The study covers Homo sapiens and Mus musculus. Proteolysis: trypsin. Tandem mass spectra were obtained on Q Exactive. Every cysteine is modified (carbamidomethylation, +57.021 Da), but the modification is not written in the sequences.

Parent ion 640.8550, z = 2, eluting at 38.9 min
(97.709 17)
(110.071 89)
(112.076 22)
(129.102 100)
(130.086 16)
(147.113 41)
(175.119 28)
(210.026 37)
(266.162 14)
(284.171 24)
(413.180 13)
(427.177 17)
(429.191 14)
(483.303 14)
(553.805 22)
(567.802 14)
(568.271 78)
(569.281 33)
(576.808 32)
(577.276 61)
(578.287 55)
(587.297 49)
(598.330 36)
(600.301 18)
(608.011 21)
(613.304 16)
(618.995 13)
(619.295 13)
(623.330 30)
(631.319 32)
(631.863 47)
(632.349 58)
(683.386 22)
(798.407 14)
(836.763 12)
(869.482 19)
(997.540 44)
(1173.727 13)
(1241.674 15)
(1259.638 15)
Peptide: VRNIN(+0.98)GITQHK [firm, 99%]
PTMs: deamidation on N5
Calculated monoisotopic mass: 1279.6997 Da
Precursor mass error: -3.3 ppm
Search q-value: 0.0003
Observed mass: 1279.695 Da
Residues the ladder does not order: V1-I4, G6-T8
Fragment matches: 110.071: immonium H; 129.102: y1-H2O; 130.086: y1-NH3; 147.113: y1; 266.162: y2-H2O; 284.171: y2; 483.303: b4; 567.802: b10 2+; 598.330: b5; 632.349: p-NH3 2+; 683.386: y6; 798.407: y7; 869.482: b8; 997.540: b9